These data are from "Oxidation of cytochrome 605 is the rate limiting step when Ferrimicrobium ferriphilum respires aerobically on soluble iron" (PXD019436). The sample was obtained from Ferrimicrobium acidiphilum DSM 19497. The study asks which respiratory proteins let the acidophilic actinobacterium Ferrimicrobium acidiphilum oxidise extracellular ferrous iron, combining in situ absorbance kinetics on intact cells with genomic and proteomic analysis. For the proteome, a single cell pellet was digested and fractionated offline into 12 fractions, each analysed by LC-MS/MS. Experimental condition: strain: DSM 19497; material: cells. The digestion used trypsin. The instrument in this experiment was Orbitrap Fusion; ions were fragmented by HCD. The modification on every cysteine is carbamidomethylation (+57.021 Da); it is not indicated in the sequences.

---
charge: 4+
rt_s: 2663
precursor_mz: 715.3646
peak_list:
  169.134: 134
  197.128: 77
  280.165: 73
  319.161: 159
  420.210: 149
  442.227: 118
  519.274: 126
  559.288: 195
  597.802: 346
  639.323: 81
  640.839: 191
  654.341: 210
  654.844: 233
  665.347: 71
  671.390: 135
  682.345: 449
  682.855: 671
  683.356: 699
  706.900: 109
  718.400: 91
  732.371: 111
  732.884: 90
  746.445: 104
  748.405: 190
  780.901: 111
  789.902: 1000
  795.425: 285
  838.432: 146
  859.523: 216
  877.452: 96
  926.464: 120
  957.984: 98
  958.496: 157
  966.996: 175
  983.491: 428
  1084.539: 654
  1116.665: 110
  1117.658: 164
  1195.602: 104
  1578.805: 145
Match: VTHTLHVDSFGLGVDPVTGMLYVTN[+0.9840]GK
Match confidence: fairly high, 95%
Modifications: deamidation on N25 | Calculated monoisotopic mass: 2857.4320 Da | Precursor mass error: -1.0 ppm | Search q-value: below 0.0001 | Measured neutral mass: 2857.429 Da | Order not fixed by the main ion series: V1-G11, V14-D15, N25-K27
Fragment assignments: 169.13 PV-CO internal; 197.13 PV internal; 319.16 y3; 420.21 y4; 519.27 y5; 559.29 b16+++; 597.80 b11++; 640.84 y12++; 654.34 b12++; 654.84 b12++ isotope; 682.35 y6; 682.86 b13++; 683.36 b13++ isotope; 780.90 b15-H2O++; 789.90 b15++; 795.43 y7; 838.43 b16++; 926.46 y8; 957.98 b19-H2O++; 967.00 b19++; 983.49 y9; 1084.54 y10; 1578.81 b15